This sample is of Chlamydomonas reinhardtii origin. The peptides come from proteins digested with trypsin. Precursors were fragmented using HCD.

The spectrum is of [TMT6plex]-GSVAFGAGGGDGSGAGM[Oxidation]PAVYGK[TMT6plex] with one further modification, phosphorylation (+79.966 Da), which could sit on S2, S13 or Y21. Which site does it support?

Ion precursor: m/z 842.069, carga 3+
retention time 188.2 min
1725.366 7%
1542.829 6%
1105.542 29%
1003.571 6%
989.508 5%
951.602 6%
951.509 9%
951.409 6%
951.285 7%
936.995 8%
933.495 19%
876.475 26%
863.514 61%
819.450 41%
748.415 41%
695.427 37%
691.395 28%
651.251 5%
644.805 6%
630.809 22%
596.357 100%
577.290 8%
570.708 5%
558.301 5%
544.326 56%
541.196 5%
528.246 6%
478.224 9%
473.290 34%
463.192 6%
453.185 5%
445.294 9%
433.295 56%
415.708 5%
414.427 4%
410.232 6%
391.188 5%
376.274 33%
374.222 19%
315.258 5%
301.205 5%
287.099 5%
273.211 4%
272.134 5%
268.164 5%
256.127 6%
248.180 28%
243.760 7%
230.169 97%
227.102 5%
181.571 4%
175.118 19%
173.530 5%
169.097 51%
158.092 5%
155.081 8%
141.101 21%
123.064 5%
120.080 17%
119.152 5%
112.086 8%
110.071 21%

The site turns out to be S13: [TMT6plex]-GSVAFGAGGGDGS[Phospho]GAGM[Oxidation]PAVYGK[TMT6plex]. y3 at 596.357, y4 at 695.427 and y6 at 863.514 can be matched with the modification on S13, but not with it on Y21. With the modification on S13 there is a fit to b4 at 544.326, b6 at 748.415 and b7 at 819.450; with it on S2 there is not.

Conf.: 99%
Peak identities: immonium F = 120.080; int. PA-CO = 141.101; int. PA = 169.097; tag ion = 230.169; int. PAV = 268.164; int. GGGD = 287.099; b2 = 374.222; y1 = 376.274; y2 = 433.295; a3 = 445.294; b3 = 473.290; b4 = 544.326; y3 = 596.357; b5 = 691.395; y4 = 695.427; b6 = 748.415; b7 = 819.450; y6 = 863.514; b8 = 876.475; b9 = 933.495; y8-CH4SO = 1003.571; b11 = 1105.542